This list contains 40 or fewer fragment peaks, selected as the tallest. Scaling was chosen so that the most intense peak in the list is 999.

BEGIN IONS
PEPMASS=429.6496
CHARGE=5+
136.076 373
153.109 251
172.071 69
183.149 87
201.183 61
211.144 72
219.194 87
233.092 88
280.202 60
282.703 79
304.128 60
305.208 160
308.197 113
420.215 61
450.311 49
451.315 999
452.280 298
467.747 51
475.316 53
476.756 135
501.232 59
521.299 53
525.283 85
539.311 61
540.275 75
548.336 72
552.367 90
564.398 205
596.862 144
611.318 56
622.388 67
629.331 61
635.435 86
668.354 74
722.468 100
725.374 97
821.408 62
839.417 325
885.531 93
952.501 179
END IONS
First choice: [iTRAQ8plex]-FSEGNLPPIYSAIK[iTRAQ8plex], probability 99%
PTMs: an iTRAQ 8-plex tag on the N-terminus and an iTRAQ 8-plex tag on K14
Intensity explained: 70%
Cleavages seen: 12 of 13
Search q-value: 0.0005
Observed mass: 2143.212 Da
Stretches of unproven order: P8-I9
Matched peaks: 136.076 imm. Y, 172.071 GN internal, 183.149 LP-28 internal, 211.144 LP internal, 282.703 y2^2+, 308.197 LPP internal, 451.315 y1, 452.280 b1, 521.299 b2-18, 539.311 b2, 548.336 y7^2+, 564.398 y2, 596.862 y8^2+, 629.331 PPIYSA internal, 635.435 y3, 668.354 b3, 722.468 y4, 725.374 b4, 821.408 b5-18, 839.417 b5, 885.531 y5, 952.501 b6

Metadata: The specimen is from Phaeodactylum tricornutum. Experimental condition: material: cells. Protein cleavage by trypsin. Mass spectrometer used: LTQ Orbitrap Velos.